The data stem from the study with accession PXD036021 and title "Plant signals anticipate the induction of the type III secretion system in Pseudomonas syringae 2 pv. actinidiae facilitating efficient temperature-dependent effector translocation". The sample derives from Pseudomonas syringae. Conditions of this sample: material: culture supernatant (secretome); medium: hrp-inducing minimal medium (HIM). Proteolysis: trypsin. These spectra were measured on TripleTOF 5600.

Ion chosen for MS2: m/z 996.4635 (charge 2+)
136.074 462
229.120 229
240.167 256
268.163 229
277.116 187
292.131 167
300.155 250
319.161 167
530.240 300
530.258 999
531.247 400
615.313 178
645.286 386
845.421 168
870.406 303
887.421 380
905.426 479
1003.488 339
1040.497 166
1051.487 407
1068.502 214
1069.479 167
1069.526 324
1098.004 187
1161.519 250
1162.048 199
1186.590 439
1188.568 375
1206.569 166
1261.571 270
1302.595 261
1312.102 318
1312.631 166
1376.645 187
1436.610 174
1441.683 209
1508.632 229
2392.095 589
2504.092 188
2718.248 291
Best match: DLAALGYSAM[Oxidation]AIDMYGEGK
Confidence: 40%
Not ruled out: DLAALGYSAMAIDM[Oxidation]YGEGK (20%)
What each peak is (top candidate): 136.074 is imm Y | 229.120 is b(2) | 300.155 is b(3) | 1508.632 is y(14)